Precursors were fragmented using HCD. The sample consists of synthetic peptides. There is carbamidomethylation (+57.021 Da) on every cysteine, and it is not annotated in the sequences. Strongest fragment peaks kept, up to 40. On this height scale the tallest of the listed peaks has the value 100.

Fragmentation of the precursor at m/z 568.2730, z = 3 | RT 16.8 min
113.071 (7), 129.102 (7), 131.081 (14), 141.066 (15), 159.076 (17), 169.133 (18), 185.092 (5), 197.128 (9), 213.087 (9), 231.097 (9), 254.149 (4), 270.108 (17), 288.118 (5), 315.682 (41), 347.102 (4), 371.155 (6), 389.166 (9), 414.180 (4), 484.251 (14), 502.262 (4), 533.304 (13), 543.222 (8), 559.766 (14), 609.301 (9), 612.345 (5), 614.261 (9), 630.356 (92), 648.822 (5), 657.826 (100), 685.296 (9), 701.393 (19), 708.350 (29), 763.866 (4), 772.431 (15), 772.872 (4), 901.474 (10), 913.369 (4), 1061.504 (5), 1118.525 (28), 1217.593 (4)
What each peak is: y6 = 533.304, y7 = 630.356, y7^2 = 315.682, y8 = 701.393, y9 = 772.431, y10 = 901.474, y11 = 1061.504, y12 = 1118.525, y12^2 = 559.766, y13 = 1217.593, y13^2 = 609.301, y14^2 = 657.826, y15^2 = 708.350, y16^2 = 772.872, b2 = 159.076, b3 = 288.118, b4 = 389.166, y1-H2O = 129.102, y7-H2O = 612.345, y14-H2O^2 = 648.822, y16-H2O^2 = 763.866, b2-H2O = 141.066, b3-H2O = 270.108, b4-H2O = 371.155, b9-H2O = 913.369, a2 = 131.081, int. PV-CO = 169.133, int. PV = 197.128, int. TE-H2O = 213.087, int. TE = 231.097, int. PVG = 254.149, int. GCE = 347.102, int. PVGC = 414.180, int. PGGGSK = 484.251, int. PVGCE = 543.222, int. PVGCEA = 614.261
Best match: GTETPVGCEAAPGGGSKK - 0.99
PTMs: only the fixed ones
Residues the ladder does not order: G1-T2, G13-K18